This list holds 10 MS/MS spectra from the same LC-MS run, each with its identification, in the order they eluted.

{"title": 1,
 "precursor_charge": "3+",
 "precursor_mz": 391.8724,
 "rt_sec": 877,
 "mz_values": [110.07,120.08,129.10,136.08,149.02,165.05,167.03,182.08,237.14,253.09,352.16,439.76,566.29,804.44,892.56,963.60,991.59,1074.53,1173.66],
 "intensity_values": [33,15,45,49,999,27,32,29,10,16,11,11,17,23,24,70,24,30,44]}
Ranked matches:
#1 VHDQKERVY: 0.90
Calculated monoisotopic mass: 1172.5938 Da | Matched intensity: 13% | Cleavages seen: 5 of 8 | Neutral mass: 1172.595 Da
Peak annotations: imm Y at 136.08; imm H at 110.07; y8 at 1074.53; y1 at 182.08; y6-H2O at 804.44; y4 at 566.29; b3 at 352.16; b2 at 237.14

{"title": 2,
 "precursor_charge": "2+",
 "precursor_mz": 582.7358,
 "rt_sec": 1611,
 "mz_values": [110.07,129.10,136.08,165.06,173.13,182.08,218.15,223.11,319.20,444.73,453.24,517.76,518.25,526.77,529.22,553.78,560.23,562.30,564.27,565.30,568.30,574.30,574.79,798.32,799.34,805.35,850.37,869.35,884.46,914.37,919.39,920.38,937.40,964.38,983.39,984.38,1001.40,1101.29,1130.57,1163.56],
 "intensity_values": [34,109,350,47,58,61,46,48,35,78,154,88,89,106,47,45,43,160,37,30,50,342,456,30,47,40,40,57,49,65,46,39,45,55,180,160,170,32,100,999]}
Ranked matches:
#1 YSDM[Oxidation]REANY: 0.99
Calculated monoisotopic mass: 1163.4553 Da | Matched intensity: 29% | Cleavages seen: 6 of 8 | Neutral mass: 1163.457 Da
Peak annotations: imm Y at 136.08; b8 at 983.39; y8 at 1001.40; y8-NH3 at 984.38; y7 at 914.37; y1 at 182.08; b7 at 869.35; a2 at 223.11; y6 at 799.34; b8-CH4SO at 919.39; y8-CH4SO at 937.40; y7-CH4SO at 850.37; b7-CH4SO at 805.35; b6 at 798.32

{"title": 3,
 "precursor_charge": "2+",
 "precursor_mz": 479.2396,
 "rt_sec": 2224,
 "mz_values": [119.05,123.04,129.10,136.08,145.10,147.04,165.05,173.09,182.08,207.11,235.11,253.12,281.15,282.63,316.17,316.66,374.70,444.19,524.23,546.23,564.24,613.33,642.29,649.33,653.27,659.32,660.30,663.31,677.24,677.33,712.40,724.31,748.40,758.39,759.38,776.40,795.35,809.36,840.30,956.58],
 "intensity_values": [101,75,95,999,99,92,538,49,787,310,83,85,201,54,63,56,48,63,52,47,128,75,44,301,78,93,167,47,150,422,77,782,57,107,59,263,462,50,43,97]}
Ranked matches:
#1 SKM[Oxidation]NSIVY: 0.90
Calculated monoisotopic mass: 956.4637 Da | Matched intensity: 51% | Cleavages seen: 3 of 7 | Neutral mass: 956.465 Da
Peak annotations: imm Y at 136.08; y1 at 182.08; b6 at 677.33; a6 at 649.33; b7 at 776.40; y2 at 281.15; b6-NH3 at 660.30; b5 at 564.24; b7-H2O at 758.39; b6-H2O at 659.32; b7-CH4SO at 712.40; b6-CH4SO at 613.33; a7 at 748.40; b5++ at 282.63; b5-H2O at 546.23

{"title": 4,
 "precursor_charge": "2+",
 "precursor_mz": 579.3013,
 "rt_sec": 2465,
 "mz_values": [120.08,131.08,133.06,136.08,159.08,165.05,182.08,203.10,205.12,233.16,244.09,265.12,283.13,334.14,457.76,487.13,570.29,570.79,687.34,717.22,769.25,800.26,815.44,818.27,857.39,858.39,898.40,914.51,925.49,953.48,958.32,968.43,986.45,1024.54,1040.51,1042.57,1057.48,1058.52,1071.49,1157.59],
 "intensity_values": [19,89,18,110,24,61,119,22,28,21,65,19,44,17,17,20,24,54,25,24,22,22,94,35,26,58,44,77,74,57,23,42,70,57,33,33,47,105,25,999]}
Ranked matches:
#1 DQVKRYYSV: 0.99
Calculated monoisotopic mass: 1156.5877 Da | Matched intensity: 61% | Cleavages seen: 6 of 8 | Neutral mass: 1156.588 Da
Peak annotations: precursor at 1157.59; imm Y at 136.08; y6 at 815.44; y7 at 914.51; a7 at 925.49; b2 at 244.09; b7 at 953.48; precursor-NH3++ at 570.79; y8 at 1042.57; b8 at 1040.51; y2 at 205.12; y5 at 687.34; precursor-H2O++ at 570.29; y7++ at 457.76

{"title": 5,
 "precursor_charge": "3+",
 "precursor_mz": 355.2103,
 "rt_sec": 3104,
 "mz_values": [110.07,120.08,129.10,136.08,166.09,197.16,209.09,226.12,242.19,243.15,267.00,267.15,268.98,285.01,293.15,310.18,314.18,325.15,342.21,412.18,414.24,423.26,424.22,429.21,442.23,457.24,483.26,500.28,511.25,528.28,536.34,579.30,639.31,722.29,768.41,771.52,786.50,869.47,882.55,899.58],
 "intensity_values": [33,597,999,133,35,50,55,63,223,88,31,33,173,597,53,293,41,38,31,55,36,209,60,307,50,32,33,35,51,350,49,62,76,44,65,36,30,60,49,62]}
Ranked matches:
#1 NKADVILKY: 0.99
Calculated monoisotopic mass: 1062.6073 Da | Matched intensity: 33% | Cleavages seen: 6 of 8 | Neutral mass: 1062.609 Da
Peak annotations: b5 at 528.28; b4 at 429.21; y2 at 310.18; y3 at 423.26; imm Y at 136.08; b2 at 243.15; b2-NH3 at 226.12; b4-NH3 at 412.18; y2-NH3 at 293.15; b5-NH3 at 511.25; y4 at 536.34; b3 at 314.18; internal-KADV at 414.24; a5 at 500.28

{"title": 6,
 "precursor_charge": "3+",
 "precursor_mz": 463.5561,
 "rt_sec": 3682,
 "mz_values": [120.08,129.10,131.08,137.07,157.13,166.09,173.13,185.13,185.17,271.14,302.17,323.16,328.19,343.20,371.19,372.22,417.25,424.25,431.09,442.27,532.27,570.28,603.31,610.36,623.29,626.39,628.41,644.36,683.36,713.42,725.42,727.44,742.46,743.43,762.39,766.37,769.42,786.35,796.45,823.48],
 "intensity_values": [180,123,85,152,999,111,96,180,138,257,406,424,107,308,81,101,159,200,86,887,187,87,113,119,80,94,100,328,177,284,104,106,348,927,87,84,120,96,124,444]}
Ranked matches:
#1 KMAYEYADERL: 0.90
Calculated monoisotopic mass: 1387.6442 Da | Matched intensity: 8% | Cleavages seen: 4 of 10 | Neutral mass: 1387.646 Da
Peak annotations: y4 at 532.27; y3 at 417.25; y5 at 603.31; b6 at 786.35; y6 at 766.37; b5 at 623.29
Likely interfering peptide: AIVDKVPSV [z=2] - b2 at 185.13; y3 at 302.17; b6 at 626.39; y6 at 644.36; y7 at 743.43

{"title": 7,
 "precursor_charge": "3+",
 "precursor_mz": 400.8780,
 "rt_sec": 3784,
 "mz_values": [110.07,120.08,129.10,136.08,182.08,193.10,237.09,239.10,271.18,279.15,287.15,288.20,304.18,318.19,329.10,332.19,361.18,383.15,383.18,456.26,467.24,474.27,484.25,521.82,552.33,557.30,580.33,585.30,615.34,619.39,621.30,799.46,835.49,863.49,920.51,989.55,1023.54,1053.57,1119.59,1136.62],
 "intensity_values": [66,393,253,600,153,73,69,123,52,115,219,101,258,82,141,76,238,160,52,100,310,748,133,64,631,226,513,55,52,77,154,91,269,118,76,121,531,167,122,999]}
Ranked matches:
#1 FRYLM[Oxidation]GERL: 0.99
Calculated monoisotopic mass: 1199.6121 Da | Matched intensity: 50% | Cleavages seen: 5 of 8 | Neutral mass: 1199.612 Da
Peak annotations: y4 at 474.27; a4 at 552.33; imm Y at 136.08; b4 at 580.33; imm F at 120.08; b3 at 467.24; b2 at 304.18; y5-CH4SO at 557.30; b2-NH3 at 287.15; y5 at 621.30; y8-CH4SO at 989.55; y2 at 288.20; y4-H2O at 456.26; y2-NH3 at 271.18

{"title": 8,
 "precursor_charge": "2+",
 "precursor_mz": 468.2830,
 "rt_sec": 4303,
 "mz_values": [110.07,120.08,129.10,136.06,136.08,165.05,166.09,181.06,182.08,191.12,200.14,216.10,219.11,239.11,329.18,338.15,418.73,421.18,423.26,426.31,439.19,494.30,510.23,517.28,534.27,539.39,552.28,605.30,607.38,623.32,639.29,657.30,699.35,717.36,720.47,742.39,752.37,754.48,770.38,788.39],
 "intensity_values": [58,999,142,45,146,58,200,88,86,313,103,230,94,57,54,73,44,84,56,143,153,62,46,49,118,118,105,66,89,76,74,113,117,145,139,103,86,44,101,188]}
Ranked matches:
#1 SQLLAKIY: 0.99
Calculated monoisotopic mass: 934.5488 Da | Matched intensity: 18% | Cleavages seen: 5 of 7 | Neutral mass: 934.551 Da
Peak annotations: b2 at 216.10; imm Y at 136.08; y6 at 720.47; y5 at 607.38; y1 at 182.08; y4 at 494.30; y3 at 423.26; b3 at 329.18; b7 at 754.48

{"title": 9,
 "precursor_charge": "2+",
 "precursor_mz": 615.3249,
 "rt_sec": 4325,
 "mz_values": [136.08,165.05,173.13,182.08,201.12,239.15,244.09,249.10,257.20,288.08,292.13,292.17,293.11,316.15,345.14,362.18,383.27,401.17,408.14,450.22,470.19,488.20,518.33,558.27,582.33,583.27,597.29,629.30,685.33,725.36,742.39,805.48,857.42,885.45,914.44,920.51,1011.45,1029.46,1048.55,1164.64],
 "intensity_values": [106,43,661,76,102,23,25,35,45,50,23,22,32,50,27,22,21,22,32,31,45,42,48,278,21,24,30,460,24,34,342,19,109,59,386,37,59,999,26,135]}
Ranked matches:
#1 YKILTSVDQY: 0.90
Calculated monoisotopic mass: 1228.6340 Da | Matched intensity: 9% | Cleavages seen: 5 of 9 | Neutral mass: 1228.635 Da
Peak annotations: imm Y at 136.08; y1 at 182.08; b4 at 518.33; b8 at 920.51; y2-NH3 at 293.11; y3-NH3 at 408.14; y2-H2O at 292.13; b2 at 292.17; b7 at 805.48
Likely interfering peptide: SLDGDLAGRYY [z=2] - b2 at 201.12; b3 at 316.15; y2 at 345.14; b5 at 488.20; y4 at 558.27; y5 at 629.30; y6 at 742.39; y7 at 857.42; b9 at 885.45; y8 at 914.44; y9 at 1029.46

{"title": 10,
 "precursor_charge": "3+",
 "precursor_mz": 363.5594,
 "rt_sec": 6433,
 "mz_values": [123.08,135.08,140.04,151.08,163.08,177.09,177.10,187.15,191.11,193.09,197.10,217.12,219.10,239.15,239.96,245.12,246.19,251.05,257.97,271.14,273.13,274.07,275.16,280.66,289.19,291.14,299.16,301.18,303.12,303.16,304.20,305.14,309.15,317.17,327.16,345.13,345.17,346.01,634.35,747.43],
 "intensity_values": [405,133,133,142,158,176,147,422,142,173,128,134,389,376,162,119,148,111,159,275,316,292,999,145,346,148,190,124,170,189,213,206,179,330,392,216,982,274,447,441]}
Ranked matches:
#1 FLHVHIPLI: 0.90
Calculated monoisotopic mass: 1087.6542 Da | Matched intensity: 8% | Cleavages seen: 2 of 8 | Neutral mass: 1087.656 Da
Peak annotations: b5 at 634.35; b6 at 747.43

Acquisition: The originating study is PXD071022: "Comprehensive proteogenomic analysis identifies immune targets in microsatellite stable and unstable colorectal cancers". The sample comes from Homo sapiens. HLA class I immunopeptidomics of primary colorectal tumours was combined with matched RNA-seq. The aim was to find tumour-associated and aberrantly expressed tumour-specific antigens, and to test whether microsatellite-stable tumours are antigen poor compared with microsatellite-unstable ones. Each tumour gave one immunoprecipitation, injected twice. The sample: material: primary tumor tissue (colon); clinical group: colorectal adenocarcinoma; extract: HLA class I peptides (W6/32 immunoprecipitation). Note that the peptides were measured with no protease digestion. Spectrometer: Orbitrap Ascend.